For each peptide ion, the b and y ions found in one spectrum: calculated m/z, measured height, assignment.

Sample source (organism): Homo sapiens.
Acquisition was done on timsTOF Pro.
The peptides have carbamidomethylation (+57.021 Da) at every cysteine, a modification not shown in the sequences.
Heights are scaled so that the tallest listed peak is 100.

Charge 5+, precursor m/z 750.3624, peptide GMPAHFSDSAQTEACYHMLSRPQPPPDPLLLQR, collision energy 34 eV
	529.346|100 "y(4)"
	807.460|58 "y(14)++"
	843.345|56 "b(8)"
	416.262|47 "y(3)"
	465.692|42 "b(9)++"
	565.240|28 "b(11)++"
	739.482|28 "y(6)"
	642.430|27 "y(5)"
	728.318|12 "b(7)"
	930.377|12 "b(9)"

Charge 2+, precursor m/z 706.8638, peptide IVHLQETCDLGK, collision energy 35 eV
	350.219|100 "b(3)"
	204.134|77 "y(2)"
	213.160|67 "b(2)"
	822.366|52 "y(7)"
	463.303|50 "b(4)"
	693.324|50 "y(6)"
	591.361|42 "b(5)"
	981.482|42 "b(8)"
	317.218|41 "y(3)"
	1063.509|39 "y(9)"
	950.425|20 "y(8)"
	1096.509|19 "b(9)"
	432.245|18 "y(4)"
	592.276|12 "y(5)"
	1209.593|11 "b(10)"
	720.404|11 "b(6)"
	1200.568|10 "y(10)"

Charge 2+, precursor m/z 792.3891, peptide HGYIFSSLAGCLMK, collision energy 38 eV
	471.235|100 "b(4)"
	792.411|72 "y(7)"
	358.151|70 "b(3)"
	1306.625|70 "b(12)"
	905.452|66 "b(8)"
	1226.627|65 "y(11)"
	879.443|59 "y(8)"
	608.289|56 "y(5)"
	1113.543|44 "y(10)"
	278.153|43 "y(2)"
	618.303|38 "b(5)"
	551.268|36 "y(4)"
	679.327|30 "y(6)"
	792.367|24 "b(7)"
	391.237|23 "y(3)"
	966.475|15 "y(9)"
	1033.510|15 "b(10)"
	1446.712|13 "y(13)"
	705.336|12 "b(6)"
	1437.665|12 "b(13)"

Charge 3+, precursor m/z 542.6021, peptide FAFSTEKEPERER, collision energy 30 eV
	704.347|100 "y(11)++"
	630.813|55 "y(10)++"
	472.251|50 "y(7)++"
	219.113|25 "b(2)"
	304.162|25 "y(2)"
	536.773|24 "y(8)++"
	739.865|22 "y(12)++"
	408.204|18 "y(6)++"
	453.213|16 "b(4)"
	366.181|16 "b(3)"
	686.358|14 "y(5)"
	940.441|14 "b(8)"
	661.822|14 "b(11)++"
	460.263|10 "y(3)"
	343.683|9 "y(5)++"
	1166.536|8 "b(10)"
	815.401|7 "y(6)"
	587.297|3 "y(9)++"
	589.305|3 "y(4)"

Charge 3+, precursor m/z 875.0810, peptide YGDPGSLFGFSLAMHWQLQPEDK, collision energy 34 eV
	1096.036|100 "y(19)++"
	1024.009|63 "y(17)++"
	262.140|57 "y(2)"
	433.172|57 "b(4)"
	791.888|56 "y(13)++"
	1144.562|56 "y(20)++"
	488.235|50 "y(4)"
	690.309|48 "b(7)"
	577.225|44 "b(6)"
	967.467|40 "y(16)++"
	490.193|38 "b(5)"
	1067.525|37 "y(18)++"
	893.933|30 "y(15)++"
	865.422|28 "y(14)++"
	837.378|12 "b(8)"
	947.933|12 "b(17)++"
	1041.468|12 "b(10)"

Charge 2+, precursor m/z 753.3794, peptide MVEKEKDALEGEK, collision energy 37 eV
	617.296|100 "b(5)"
	761.368|87 "y(7)"
	646.341|79 "y(6)"
	462.219|72 "y(4)"
	745.391|49 "b(6)"
	1018.505|40 "y(9)"
	931.455|38 "b(8)"

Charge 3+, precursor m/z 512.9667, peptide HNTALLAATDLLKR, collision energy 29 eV
	537.278|100 "b(5)"
	745.457|73 "y(6)"
	424.194|65 "b(4)"
	887.531|65 "y(8)"
	721.399|58 "b(7)"
	444.269|57 "y(8)++"
	529.382|51 "y(4)"
	416.298|50 "y(3)"
	303.214|38 "y(2)"
	1008.511|31 "b(10)"
	644.409|24 "y(5)"
	650.362|20 "b(6)"
	792.436|10 "b(8)"
	816.494|10 "y(7)"

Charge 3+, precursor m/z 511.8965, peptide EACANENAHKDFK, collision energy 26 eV
	551.767|100 "y(9)++"
	294.181|96 "y(2)"
	494.746|75 "y(8)++"
	409.208|72 "y(3)"
	674.362|65 "y(5)"
	988.485|53 "y(8)"
	859.442|47 "y(7)"
	587.286|45 "y(10)++"
	702.820|38 "y(12)++"
	337.685|30 "y(5)++"
	667.301|28 "y(11)++"
	1102.528|26 "y(9)"
	537.303|25 "y(4)"
	745.399|25 "y(6)"
	430.225|24 "y(7)++"
	675.240|13 "b(6)"

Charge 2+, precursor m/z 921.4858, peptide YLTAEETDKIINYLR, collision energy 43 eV
	288.203|100 "y(2)"
	707.325|88 "b(6)"
	923.399|86 "b(8)"
	678.393|85 "y(5)"
	1034.599|84 "y(8)"
	1464.769|73 "y(12)"
	919.572|70 "y(7)"
	449.239|67 "b(4)"
	1051.494|64 "b(9)"
	277.155|60 "b(2)"
	565.309|58 "y(4)"
	1264.690|51 "y(10)"
	578.282|44 "b(5)"
	378.202|32 "b(3)"
	1135.647|32 "y(9)"
	451.266|30 "y(3)"
	1393.732|30 "y(11)"
	791.477|27 "y(6)"

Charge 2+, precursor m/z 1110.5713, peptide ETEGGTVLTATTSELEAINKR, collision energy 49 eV
	575.231|100 "b(6)"
	601.378|78 "y(5)"
	730.421|73 "y(6)"
	1433.759|73 "y(13)"
	1546.844|56 "y(14)"
	888.431|53 "b(9)"
	417.257|49 "y(3)"
	1059.579|47 "y(9)"
	1261.675|24 "y(11)"
	674.299|20 "b(7)"
	787.383|17 "b(8)"
	959.468|17 "b(10)"
	1160.627|17 "y(10)"

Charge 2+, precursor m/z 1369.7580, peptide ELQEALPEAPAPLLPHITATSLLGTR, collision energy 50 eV
	1149.579|100 "b(11)"
	981.489|91 "b(9)"
	500.235|80 "b(4)"
	571.272|64 "b(5)"
	684.356|41 "b(6)"

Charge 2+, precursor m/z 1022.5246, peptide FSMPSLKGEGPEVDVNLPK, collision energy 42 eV
	357.250|100 "y(3)"
	663.317|72 "b(6)"
	570.361|71 "y(5)"
	1260.593|66 "b(12)"
	366.148|61 "b(3)"
	685.388|58 "y(6)"
	791.412|57 "b(7)"
	977.476|52 "b(9)"
	1067.573|51 "y(10)"
	1253.637|46 "y(12)"
	1034.498|37 "b(10)"
	784.456|33 "y(7)"
	1010.552|32 "y(9)"
	1196.616|32 "y(11)"
	244.166|29 "y(2)"
	550.233|13 "b(5)"

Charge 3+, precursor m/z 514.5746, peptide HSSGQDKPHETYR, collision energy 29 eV
	802.384|100 "y(6)"
	705.331|78 "y(5)"
	497.210|72 "b(5)"
	523.257|71 "y(8)++"
	587.286|62 "y(9)++"
	401.696|60 "y(6)++"
	465.743|60 "y(7)++"
	702.829|60 "y(12)++"
	369.152|51 "b(4)"
	612.237|51 "b(6)"
	312.130|48 "b(3)"
	1045.506|48 "y(8)"
	659.313|47 "y(11)++"
	568.273|42 "y(4)"
	615.797|40 "y(10)++"
	353.169|36 "y(5)++"
	552.247|36 "b(10)++"
	225.098|28 "b(2)"
	439.230|27 "y(3)"
	837.385|26 "b(8)"

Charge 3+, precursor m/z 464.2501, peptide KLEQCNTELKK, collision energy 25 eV
	366.716|100 "y(6)++"
	517.334|84 "y(4)"
	631.824|84 "y(10)++"
	618.382|70 "y(5)"
	446.731|64 "y(7)++"
	659.318|64 "b(5)"
	575.282|62 "y(9)++"
	499.287|59 "b(4)"
	330.163|56 "b(5)++"
	437.708|55 "b(7)++"
	558.771|52 "b(9)++"
	371.229|51 "b(3)"
	275.208|50 "y(2)"
	388.292|48 "y(3)"
	242.186|38 "b(2)"
	732.425|12 "y(6)"
	892.456|10 "y(7)"
	1020.514|10 "y(8)"